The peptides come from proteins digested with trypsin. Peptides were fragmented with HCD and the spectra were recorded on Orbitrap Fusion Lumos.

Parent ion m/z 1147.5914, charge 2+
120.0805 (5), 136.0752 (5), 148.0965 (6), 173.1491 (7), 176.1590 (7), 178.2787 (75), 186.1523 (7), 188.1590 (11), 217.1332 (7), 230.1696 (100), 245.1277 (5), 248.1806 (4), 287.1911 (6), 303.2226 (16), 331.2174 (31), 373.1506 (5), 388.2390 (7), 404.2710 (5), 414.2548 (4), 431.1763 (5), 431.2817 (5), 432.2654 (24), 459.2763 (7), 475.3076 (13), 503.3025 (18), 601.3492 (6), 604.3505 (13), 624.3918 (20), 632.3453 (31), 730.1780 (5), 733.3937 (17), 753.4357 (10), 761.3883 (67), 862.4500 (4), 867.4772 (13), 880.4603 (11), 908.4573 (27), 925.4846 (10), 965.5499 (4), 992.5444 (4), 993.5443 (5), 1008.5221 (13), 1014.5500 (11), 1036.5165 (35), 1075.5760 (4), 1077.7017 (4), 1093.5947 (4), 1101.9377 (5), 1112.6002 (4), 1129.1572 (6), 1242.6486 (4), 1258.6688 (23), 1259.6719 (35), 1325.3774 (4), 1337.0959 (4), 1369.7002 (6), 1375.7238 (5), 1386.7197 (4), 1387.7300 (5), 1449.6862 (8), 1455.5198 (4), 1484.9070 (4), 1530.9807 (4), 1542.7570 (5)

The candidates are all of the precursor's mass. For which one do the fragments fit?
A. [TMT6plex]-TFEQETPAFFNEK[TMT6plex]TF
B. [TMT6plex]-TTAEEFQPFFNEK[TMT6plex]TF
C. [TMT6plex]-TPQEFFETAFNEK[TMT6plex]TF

Candidate B, [TMT6plex]-TTAEEFQPFFNEK[TMT6plex]TF.

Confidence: 0.99
Fragment matches:
- immonium F, 120.0805
- PF-CO internal, 217.1332
- whole tag, 230.1696
- PF internal, 245.1277
- a1+, 303.2226
- b1+, 331.2174
- a2+, 404.2710
- b2-H2O+, 414.2548
- TAEE internal, 431.1763
- b2+, 432.2654
- a3+, 475.3076
- b3+, 503.3025
- NEK[TMT6plex] internal, 601.3492
- a4+, 604.3505
- y3+, 624.3918
- b4+, 632.3453
- a5+, 733.3937
- y4+, 753.4357
- b5+, 761.3883
- y5+, 867.4772
- a6+, 880.4603
- b6+, 908.4573
- PFFNEK[TMT6plex] internal, 992.5444
- PFFNEK[TMT6plex] internal isotope, 993.5443
- a7+, 1008.5221
- y6+, 1014.5500
- b7+, 1036.5165
- y8+, 1258.6688
- y8+ isotope, 1259.6719
- y9-NH3+, 1369.7002
- y9+, 1386.7197
- y9+ isotope, 1387.7300